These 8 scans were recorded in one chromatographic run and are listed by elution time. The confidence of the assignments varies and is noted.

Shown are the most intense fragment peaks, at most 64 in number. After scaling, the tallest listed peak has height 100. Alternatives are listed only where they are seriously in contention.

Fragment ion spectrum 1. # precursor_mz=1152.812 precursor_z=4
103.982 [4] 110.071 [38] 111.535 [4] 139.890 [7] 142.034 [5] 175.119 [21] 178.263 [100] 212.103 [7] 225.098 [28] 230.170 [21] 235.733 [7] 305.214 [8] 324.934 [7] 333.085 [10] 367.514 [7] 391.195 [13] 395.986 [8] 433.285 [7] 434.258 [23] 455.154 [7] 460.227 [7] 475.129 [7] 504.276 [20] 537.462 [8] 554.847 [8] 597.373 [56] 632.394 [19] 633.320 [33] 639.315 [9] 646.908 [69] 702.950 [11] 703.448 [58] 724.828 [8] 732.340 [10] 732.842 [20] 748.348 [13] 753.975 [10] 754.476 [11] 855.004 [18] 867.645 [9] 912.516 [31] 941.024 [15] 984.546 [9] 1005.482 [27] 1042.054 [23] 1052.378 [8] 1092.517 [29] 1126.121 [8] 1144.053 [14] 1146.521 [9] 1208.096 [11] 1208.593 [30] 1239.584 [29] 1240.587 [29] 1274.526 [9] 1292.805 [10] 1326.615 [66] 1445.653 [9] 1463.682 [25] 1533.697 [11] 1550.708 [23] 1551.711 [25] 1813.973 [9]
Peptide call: [+304.2071]-EVVK[+304.2071]EVITSDDGSDC[+57.0215]GDATELDISHSFSGSLDELSER isolated at M+1
ID confidence: 99%
Explained intensity: 74% | Measured neutral mass: 4607.219 Da (M+1 peak)
Matched peaks:
103.982 [4](unknown) 110.071 [38](immonium H) 111.535 [4](unknown) 139.890 [7](unknown) 142.034 [5](unknown) 175.119 [21](y1) 178.263 [100](unknown) 212.103 [7](unknown) 225.098 [28](int. SH) 230.170 [21](unknown) 235.733 [7](unknown) 305.214 [8](whole tag) 324.934 [7](unknown) 333.085 [10](int. DC[+57.0215]G) 367.514 [7](unknown) 391.195 [13](y3) 395.986 [8](unknown) 433.285 [7](unknown) 434.258 [23](b1) 455.154 [7](unknown) 460.227 [7](unknown) 475.129 [7](unknown) 504.276 [20](y4) 537.462 [8](unknown) 554.847 [8](unknown) 597.373 [56](b5++) 632.394 [19](b3) 633.320 [33](y5) 639.315 [9](unknown) 646.908 [69](b6++) 702.950 [11](unknown) 703.448 [58](b7++) 724.828 [8](unknown) 732.340 [10](y13++) 732.842 [20](y13++ iso1) 748.348 [13](y6) 753.975 [10](b8++) 754.476 [11](b8++ iso1) 855.004 [18](b10++) 867.645 [9](unknown) 912.516 [31](b11++) 941.024 [15](b12++) 984.546 [9](b13++) 1005.482 [27](y9) 1042.054 [23](b14++) 1052.378 [8](unknown) 1092.517 [29](y10) 1126.121 [8](unknown) 1144.053 [14](unknown) 1146.521 [9](unknown) 1208.096 [11](b17++) 1208.593 [30](b17++ iso1) 1239.584 [29](y11) 1240.587 [29](y11 iso1) 1274.526 [9](unknown) 1292.805 [10](b6) 1326.615 [66](y12) 1445.653 [9](y13-H2O) 1463.682 [25](y13) 1533.697 [11](y14-NH3) 1550.708 [23](y14) 1551.711 [25](y14 iso1) 1813.973 [9](unknown)

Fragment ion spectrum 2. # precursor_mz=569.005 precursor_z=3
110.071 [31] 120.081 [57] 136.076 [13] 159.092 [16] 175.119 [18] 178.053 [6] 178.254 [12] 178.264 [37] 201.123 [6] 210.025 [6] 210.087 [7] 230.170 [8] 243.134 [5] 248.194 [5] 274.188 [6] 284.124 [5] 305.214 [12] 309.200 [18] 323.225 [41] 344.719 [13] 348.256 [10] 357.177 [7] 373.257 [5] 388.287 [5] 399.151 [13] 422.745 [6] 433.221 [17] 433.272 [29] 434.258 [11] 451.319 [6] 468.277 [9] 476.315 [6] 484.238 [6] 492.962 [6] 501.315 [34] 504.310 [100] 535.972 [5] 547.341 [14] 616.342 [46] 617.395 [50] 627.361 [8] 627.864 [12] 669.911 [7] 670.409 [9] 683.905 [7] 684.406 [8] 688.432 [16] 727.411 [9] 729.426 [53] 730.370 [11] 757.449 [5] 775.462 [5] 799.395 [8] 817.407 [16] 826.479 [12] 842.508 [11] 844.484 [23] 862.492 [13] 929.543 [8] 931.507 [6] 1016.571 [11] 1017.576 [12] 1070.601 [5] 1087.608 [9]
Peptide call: [+304.2071]-QALASSILDQVVR isolated at M+1
ID confidence: 99%
Explained intensity: 51% | Measured neutral mass: 1703.993 Da (M+1 peak)
Matched peaks:
110.071 [31](unknown) 120.081 [57](unknown) 136.076 [13](unknown) 159.092 [16](unknown) 175.119 [18](y1) 178.053 [6](unknown) 178.254 [12](unknown) 178.264 [37](unknown) 201.123 [6](int. SI) 210.025 [6](unknown) 210.087 [7](unknown) 230.170 [8](unknown) 243.134 [5](unknown) 248.194 [5](unknown) 274.188 [6](y2) 284.124 [5](unknown) 305.214 [12](whole tag) 309.200 [18](unknown) 323.225 [41](unknown) 344.719 [13](unknown) 348.256 [10](unknown) 357.177 [7](int. LDQ) 373.257 [5](y3) 388.287 [5](unknown) 399.151 [13](unknown) 422.745 [6](unknown) 433.221 [17](unknown) 433.272 [29](b1) 434.258 [11](unknown) 451.319 [6](unknown) 468.277 [9](unknown) 476.315 [6](a2) 484.238 [6](unknown) 492.962 [6](unknown) 501.315 [34](y4) 504.310 [100](b2) 535.972 [5](unknown) 547.341 [14](unknown) 616.342 [46](y5) 617.395 [50](b3) 627.361 [8](y12-H2O++) 627.864 [12](y12-H2O++ iso1) 669.911 [7](unknown) 670.409 [9](unknown) 683.905 [7](unknown) 684.406 [8](unknown) 688.432 [16](b4) 727.411 [9](unknown) 729.426 [53](y6) 730.370 [11](unknown) 757.449 [5](b5-H2O) 775.462 [5](b5) 799.395 [8](unknown) 817.407 [16](unknown) 826.479 [12](unknown) 842.508 [11](y7) 844.484 [23](b6-H2O) 862.492 [13](b6) 929.543 [8](y8) 931.507 [6](unknown) 1016.571 [11](y9) 1017.576 [12](y9 iso1) 1070.601 [5](unknown) 1087.608 [9](y10)

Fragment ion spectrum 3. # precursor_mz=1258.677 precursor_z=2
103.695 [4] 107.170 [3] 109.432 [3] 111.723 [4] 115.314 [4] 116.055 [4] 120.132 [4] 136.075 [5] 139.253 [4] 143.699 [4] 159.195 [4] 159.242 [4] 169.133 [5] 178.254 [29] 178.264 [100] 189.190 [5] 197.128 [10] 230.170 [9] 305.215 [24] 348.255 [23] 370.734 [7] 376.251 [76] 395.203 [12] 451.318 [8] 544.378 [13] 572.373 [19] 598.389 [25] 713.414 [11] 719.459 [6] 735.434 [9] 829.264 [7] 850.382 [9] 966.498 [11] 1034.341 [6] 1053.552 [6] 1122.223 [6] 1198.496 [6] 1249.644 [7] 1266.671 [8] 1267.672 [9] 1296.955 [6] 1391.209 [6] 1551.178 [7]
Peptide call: [+304.2071]-APVYSGSSPVSGYFVDFK[+304.2071] isolated at M+1
ID confidence: 90%
Explained intensity: 46% | Measured neutral mass: 2515.339 Da (M+1 peak)
Matched peaks:
103.695 [4](unknown) 107.170 [3](unknown) 109.432 [3](unknown) 111.723 [4](unknown) 115.314 [4](unknown) 116.055 [4](unknown) 120.132 [4](unknown) 136.075 [5](immonium Y) 139.253 [4](unknown) 143.699 [4](unknown) 159.195 [4](unknown) 159.242 [4](unknown) 169.133 [5](unknown) 178.254 [29](unknown) 178.264 [100](unknown) 189.190 [5](unknown) 197.128 [10](unknown) 230.170 [9](unknown) 305.215 [24](whole tag) 348.255 [23](a1) 370.734 [7](unknown) 376.251 [76](b1) 395.203 [12](unknown) 451.318 [8](y1) 544.378 [13](a3) 572.373 [19](b3) 598.389 [25](y2) 713.414 [11](y3) 719.459 [6](unknown) 735.434 [9](b4) 829.264 [7](unknown) 850.382 [9](unknown) 966.498 [11](unknown) 1034.341 [6](unknown) 1053.552 [6](b8) 1122.223 [6](unknown) 1198.496 [6](unknown) 1249.644 [7](prec-NH3++) 1266.671 [8](y8) 1267.672 [9](y8 iso1) 1296.955 [6](unknown) 1391.209 [6](unknown) 1551.178 [7](unknown)

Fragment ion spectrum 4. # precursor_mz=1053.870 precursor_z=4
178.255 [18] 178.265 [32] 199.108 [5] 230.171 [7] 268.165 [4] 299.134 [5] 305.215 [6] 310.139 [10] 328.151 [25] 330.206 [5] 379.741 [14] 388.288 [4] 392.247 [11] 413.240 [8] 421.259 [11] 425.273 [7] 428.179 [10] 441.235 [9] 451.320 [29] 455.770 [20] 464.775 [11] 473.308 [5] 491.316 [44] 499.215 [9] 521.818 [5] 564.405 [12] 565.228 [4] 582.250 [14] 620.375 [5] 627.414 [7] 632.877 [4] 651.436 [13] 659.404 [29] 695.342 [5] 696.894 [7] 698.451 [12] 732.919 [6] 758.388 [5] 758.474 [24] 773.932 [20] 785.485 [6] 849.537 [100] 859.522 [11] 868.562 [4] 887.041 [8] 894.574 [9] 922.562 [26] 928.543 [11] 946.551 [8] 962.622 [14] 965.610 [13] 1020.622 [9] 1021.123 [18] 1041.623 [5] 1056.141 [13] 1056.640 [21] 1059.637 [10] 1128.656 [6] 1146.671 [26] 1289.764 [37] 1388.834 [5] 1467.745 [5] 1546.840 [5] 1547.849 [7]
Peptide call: [+304.2071]-SVPAVTSLSPPK[+304.2071]APVAPSNEATIVPTEIPTSLK[+304.2071] isolated at M+1
ID confidence: 95%
Explained intensity: 72% | Measured neutral mass: 4211.451 Da (M+1 peak)
Matched peaks:
178.255 [18](unknown) 178.265 [32](unknown) 199.108 [5](int. PT) 230.171 [7](unknown) 268.165 [4](int. VPA) 299.134 [5](int. PSN) 305.215 [6](whole tag) 310.139 [10](int. PTE-H2O) 328.151 [25](int. PTE) 330.206 [5](unknown) 379.741 [14](unknown) 388.288 [4](unknown) 392.247 [11](b1) 413.240 [8](unknown) 421.259 [11](unknown) 425.273 [7](y5++) 428.179 [10](int. PSNE) 441.235 [9](int. PTEI) 451.320 [29](y1) 455.770 [20](unknown) 464.775 [11](unknown) 473.308 [5](b2-H2O) 491.316 [44](b2) 499.215 [9](int. PSNEA) 521.818 [5](unknown) 564.405 [12](y2) 565.228 [4](unknown) 582.250 [14](unknown) 620.375 [5](unknown) 627.414 [7](int. PPK[+304.2071]) 632.877 [4](unknown) 651.436 [13](y3) 659.404 [29](b4) 695.342 [5](unknown) 696.894 [7](unknown) 698.451 [12](int. PPK[+304.2071]A) 732.919 [6](unknown) 758.388 [5](unknown) 758.474 [24](b5) 773.932 [20](unknown) 785.485 [6](unknown) 849.537 [100](y5) 859.522 [11](b6) 868.562 [4](int. PK[+304.2071]APVA) 887.041 [8](b12++) 894.574 [9](int. PPK[+304.2071]APV) 922.562 [26](b13++) 928.543 [11](b7-H2O) 946.551 [8](b7) 962.622 [14](y6) 965.610 [13](unknown) 1020.622 [9](b15++) 1021.123 [18](b15++ iso1) 1041.623 [5](b8-H2O) 1056.141 [13](b16++) 1056.640 [21](b16++ iso1) 1059.637 [10](b8) 1128.656 [6](b9-H2O) 1146.671 [26](b9) 1289.764 [37](y9) 1388.834 [5](y10) 1467.745 [5](unknown) 1546.840 [5](unknown) 1547.849 [7](unknown)

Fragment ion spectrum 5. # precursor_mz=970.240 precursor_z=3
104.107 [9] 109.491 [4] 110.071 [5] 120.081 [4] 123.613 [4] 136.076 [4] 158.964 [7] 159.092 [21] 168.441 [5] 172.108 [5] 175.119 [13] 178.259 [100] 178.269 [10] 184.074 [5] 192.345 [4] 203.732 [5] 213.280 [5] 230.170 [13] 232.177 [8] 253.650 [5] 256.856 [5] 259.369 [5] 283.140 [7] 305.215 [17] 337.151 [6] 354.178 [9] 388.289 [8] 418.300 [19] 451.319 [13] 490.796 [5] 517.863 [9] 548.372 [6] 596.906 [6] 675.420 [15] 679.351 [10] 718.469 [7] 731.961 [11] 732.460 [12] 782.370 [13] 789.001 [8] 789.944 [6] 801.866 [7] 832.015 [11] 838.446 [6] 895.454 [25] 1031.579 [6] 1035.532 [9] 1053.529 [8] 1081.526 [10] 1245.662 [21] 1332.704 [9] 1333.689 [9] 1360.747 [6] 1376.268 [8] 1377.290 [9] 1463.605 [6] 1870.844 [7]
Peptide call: [+304.2071]-IIAK[+304.2071]GEELLSPLNLEQAAYAR isolated at M+1
ID confidence: 90%
Explained intensity: 27% | Measured neutral mass: 2907.698 Da (M+1 peak)
Matched peaks:
104.107 [9](unknown) 109.491 [4](unknown) 110.071 [5](unknown) 120.081 [4](unknown) 123.613 [4](unknown) 136.076 [4](immonium Y) 158.964 [7](unknown) 159.092 [21](unknown) 168.441 [5](unknown) 172.108 [5](unknown) 175.119 [13](y1) 178.259 [100](unknown) 178.269 [10](unknown) 184.074 [5](unknown) 192.345 [4](unknown) 203.732 [5](unknown) 213.280 [5](unknown) 230.170 [13](unknown) 232.177 [8](unknown) 253.650 [5](unknown) 256.856 [5](unknown) 259.369 [5](unknown) 283.140 [7](unknown) 305.215 [17](whole tag) 337.151 [6](unknown) 354.178 [9](unknown) 388.289 [8](unknown) 418.300 [19](b1) 451.319 [13](unknown) 490.796 [5](unknown) 517.863 [9](b4++) 548.372 [6](unknown) 596.906 [6](unknown) 675.420 [15](b7++) 679.351 [10](y6) 718.469 [7](unknown) 731.961 [11](b8++) 732.460 [12](b8++ iso1) 782.370 [13](unknown) 789.001 [8](unknown) 789.944 [6](unknown) 801.866 [7](unknown) 832.015 [11](b10++) 838.446 [6](unknown) 895.454 [25](unknown) 1031.579 [6](unknown) 1035.532 [9](y9) 1053.529 [8](unknown) 1081.526 [10](unknown) 1245.662 [21](y11) 1332.704 [9](y12) 1333.689 [9](unknown) 1360.747 [6](unknown) 1376.268 [8](unknown) 1377.290 [9](unknown) 1463.605 [6](unknown) 1870.844 [7](unknown)

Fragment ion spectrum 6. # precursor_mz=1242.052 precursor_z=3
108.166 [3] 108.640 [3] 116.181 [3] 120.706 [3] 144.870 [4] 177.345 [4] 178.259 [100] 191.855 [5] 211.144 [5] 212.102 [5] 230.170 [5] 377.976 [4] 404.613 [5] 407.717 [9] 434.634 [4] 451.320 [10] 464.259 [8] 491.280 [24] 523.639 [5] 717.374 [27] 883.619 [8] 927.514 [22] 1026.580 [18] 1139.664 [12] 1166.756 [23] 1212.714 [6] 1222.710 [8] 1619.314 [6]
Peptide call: [+304.2071]-GEPEPIVLTPGTYGLSNALLETPWK[+304.2071]K[+304.2071] isolated at M+1
ID confidence: 85%
Explained intensity: 46% | Measured neutral mass: 3723.134 Da (M+1 peak)
Matched peaks:
108.166 [3](unknown) 108.640 [3](unknown) 116.181 [3](unknown) 120.706 [3](unknown) 144.870 [4](unknown) 177.345 [4](unknown) 178.259 [100](unknown) 191.855 [5](unknown) 211.144 [5](int. PI) 212.102 [5](unknown) 230.170 [5](unknown) 377.976 [4](unknown) 404.613 [5](unknown) 407.717 [9](unknown) 434.634 [4](unknown) 451.320 [10](y1) 464.259 [8](unknown) 491.280 [24](b2) 523.639 [5](unknown) 717.374 [27](b4) 883.619 [8](y2) 927.514 [22](b6) 1026.580 [18](b7) 1139.664 [12](b8) 1166.756 [23](y4) 1212.714 [6](unknown) 1222.710 [8](b9-H2O) 1619.314 [6](unknown)

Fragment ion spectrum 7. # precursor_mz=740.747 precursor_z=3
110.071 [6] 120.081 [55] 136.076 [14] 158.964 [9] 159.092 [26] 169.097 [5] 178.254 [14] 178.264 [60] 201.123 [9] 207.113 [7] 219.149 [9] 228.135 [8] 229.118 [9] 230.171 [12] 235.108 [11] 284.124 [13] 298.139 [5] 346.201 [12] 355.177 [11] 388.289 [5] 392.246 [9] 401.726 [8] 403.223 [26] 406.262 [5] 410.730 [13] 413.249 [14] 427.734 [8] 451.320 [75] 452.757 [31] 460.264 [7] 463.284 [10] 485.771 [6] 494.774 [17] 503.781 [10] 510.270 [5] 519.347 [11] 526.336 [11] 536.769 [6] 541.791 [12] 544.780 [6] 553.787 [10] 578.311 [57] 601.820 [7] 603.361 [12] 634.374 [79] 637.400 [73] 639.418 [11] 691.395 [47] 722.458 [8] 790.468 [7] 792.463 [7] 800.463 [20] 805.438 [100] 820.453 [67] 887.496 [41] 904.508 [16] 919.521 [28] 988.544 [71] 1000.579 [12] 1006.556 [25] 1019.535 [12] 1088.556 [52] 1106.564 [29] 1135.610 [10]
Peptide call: [+304.2071]-SADLNVDSIISYWK[+304.2071] isolated at M+1
ID confidence: 99%
Explained intensity: 44% | Measured neutral mass: 2219.219 Da (M+1 peak)
Matched peaks:
110.071 [6](unknown) 120.081 [55](unknown) 136.076 [14](immonium Y) 158.964 [9](unknown) 159.092 [26](immonium W) 169.097 [5](unknown) 178.254 [14](unknown) 178.264 [60](unknown) 201.123 [9](int. SI) 207.113 [7](unknown) 219.149 [9](unknown) 228.135 [8](int. LN) 229.118 [9](int. DL) 230.171 [12](unknown) 235.108 [11](unknown) 284.124 [13](unknown) 298.139 [5](unknown) 346.201 [12](unknown) 355.177 [11](unknown) 388.289 [5](unknown) 392.246 [9](b1) 401.726 [8](unknown) 403.223 [26](unknown) 406.262 [5](unknown) 410.730 [13](unknown) 413.249 [14](unknown) 427.734 [8](unknown) 451.320 [75](y1) 452.757 [31](unknown) 460.264 [7](unknown) 463.284 [10](b2) 485.771 [6](unknown) 494.774 [17](unknown) 503.781 [10](unknown) 510.270 [5](unknown) 519.347 [11](unknown) 526.336 [11](unknown) 536.769 [6](unknown) 541.791 [12](unknown) 544.780 [6](unknown) 553.787 [10](unknown) 578.311 [57](b3) 601.820 [7](unknown) 603.361 [12](unknown) 634.374 [79](unknown) 637.400 [73](y2) 639.418 [11](unknown) 691.395 [47](b4) 722.458 [8](unknown) 790.468 [7](unknown) 792.463 [7](unknown) 800.463 [20](y3) 805.438 [100](b5) 820.453 [67](unknown) 887.496 [41](y4) 904.508 [16](b6) 919.521 [28](unknown) 988.544 [71](unknown) 1000.579 [12](y5) 1006.556 [25](unknown) 1019.535 [12](b7) 1088.556 [52](b8-H2O) 1106.564 [29](b8) 1135.610 [10](unknown)

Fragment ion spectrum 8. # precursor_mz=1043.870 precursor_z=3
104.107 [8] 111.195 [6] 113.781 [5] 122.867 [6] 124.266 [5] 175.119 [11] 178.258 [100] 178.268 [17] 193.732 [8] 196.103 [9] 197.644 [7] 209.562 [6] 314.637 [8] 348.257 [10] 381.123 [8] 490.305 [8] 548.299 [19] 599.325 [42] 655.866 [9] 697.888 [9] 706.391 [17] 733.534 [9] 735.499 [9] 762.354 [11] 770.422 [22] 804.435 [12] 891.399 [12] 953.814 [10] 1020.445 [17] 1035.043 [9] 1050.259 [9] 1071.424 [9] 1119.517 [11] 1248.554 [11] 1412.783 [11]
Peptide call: [+304.2071]-K[+304.2071]M[+15.9949]ESD[-18.0106]LTQLQTEVEEAVQEC[+57.0215]R
ID confidence: 40%
Runners-up: [+304.2071]-K[+304.2071]M[+15.9949]ES[-18.0106]DLTQLQTEVEEAVQEC[+57.0215]R 25%; [+304.2071]-K[+304.2071]M[+15.9949]E[-18.0106]SDLTQLQTEVEEAVQEC[+57.0215]R 25%
Same sequence; the site is what is uncertain.
Measured neutral mass: 3128.588 Da
Matched peaks (best match):
104.107 [8](unknown) 111.195 [6](unknown) 113.781 [5](unknown) 122.867 [6](unknown) 124.266 [5](unknown) 175.119 [11](y1) 178.258 [100](unknown) 178.268 [17](unknown) 193.732 [8](unknown) 196.103 [9](unknown) 197.644 [7](unknown) 209.562 [6](unknown) 314.637 [8](unknown) 348.257 [10](unknown) 381.123 [8](unknown) 490.305 [8](unknown) 548.299 [19](unknown) 599.325 [42](b5++) 655.866 [9](b6++) 697.888 [9](unknown) 706.391 [17](b7++) 733.534 [9](unknown) 735.499 [9](unknown) 762.354 [11](y6) 770.422 [22](b8++) 804.435 [12](unknown) 891.399 [12](y7) 953.814 [10](unknown) 1020.445 [17](y8) 1035.043 [9](unknown) 1050.259 [9](unknown) 1071.424 [9](unknown) 1119.517 [11](y9) 1248.554 [11](y10) 1412.783 [11](unknown)

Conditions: Derived from Mus musculus. Sample conditions: material: heart. enzyme=trypsin. Fragmentation: HCD; instrument: Orbitrap Fusion Lumos.